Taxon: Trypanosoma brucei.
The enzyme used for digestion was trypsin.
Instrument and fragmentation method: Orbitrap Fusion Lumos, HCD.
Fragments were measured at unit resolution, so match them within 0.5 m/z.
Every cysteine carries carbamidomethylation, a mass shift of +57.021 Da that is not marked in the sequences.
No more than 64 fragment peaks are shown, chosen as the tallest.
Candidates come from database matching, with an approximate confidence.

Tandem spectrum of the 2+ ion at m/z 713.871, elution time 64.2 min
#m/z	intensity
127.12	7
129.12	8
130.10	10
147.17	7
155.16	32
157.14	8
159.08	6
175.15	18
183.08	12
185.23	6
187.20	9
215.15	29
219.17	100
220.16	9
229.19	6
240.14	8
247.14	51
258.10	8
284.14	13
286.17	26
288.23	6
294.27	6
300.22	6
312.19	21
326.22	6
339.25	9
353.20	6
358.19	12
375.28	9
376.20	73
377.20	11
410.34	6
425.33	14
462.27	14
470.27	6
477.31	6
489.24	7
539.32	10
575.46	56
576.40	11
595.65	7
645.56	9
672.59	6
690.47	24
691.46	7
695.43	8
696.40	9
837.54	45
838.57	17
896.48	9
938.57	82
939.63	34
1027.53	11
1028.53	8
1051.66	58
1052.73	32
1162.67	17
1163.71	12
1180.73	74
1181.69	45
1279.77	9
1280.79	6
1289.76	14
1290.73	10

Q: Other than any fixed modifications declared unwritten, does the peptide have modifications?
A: Yes. Modification entry: oxidation on M1.

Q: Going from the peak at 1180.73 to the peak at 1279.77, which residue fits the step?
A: The gap comes to 99.04. The residue that fits is valine (V), residue mass 99.07.

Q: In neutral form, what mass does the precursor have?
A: Take the m/z, subtract 1.00728, multiply what remains by 2, and you get 1425.727 Da.

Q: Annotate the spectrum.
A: 175.15 y1 +R, 288.23 y2 +L, 375.28 y3 +S, 462.27 y4 +S, 575.46 y5 +L, 690.47 y6 +D, 837.54 y7 +F, 938.57 y8 +T, 1051.66 y9 +L, 1180.73 y10 +E, 1279.77 y11 +V, 247.14 b2 +M[Oxidation]V, 376.20 b3 +E, 489.24 b4 +L, 157.14 y1-H2O, 672.59 y6-H2O, 410.34 y7-H2O^2, 1162.67 y10-H2O, 229.19 b2-H2O, 358.19 b3-H2O, 219.17 a2, 377.20 b3+i, 576.40 y5+i, 691.46 y6+i, 838.57 y7+i, 939.63 y8+i, 1052.73 y9+i, 1181.69 y10+i, 1280.79 y11+i

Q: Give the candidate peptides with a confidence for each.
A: M[Oxidation]VELTFDLSSLR
Posterior probability: 99%

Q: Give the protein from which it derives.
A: Acetyl-CoA carboxylase, putative (Tb08.10K10.720, Q57YR7), residues 1259 to 1270.

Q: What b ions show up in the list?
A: b2, b3 and b4.

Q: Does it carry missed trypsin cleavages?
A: No, none.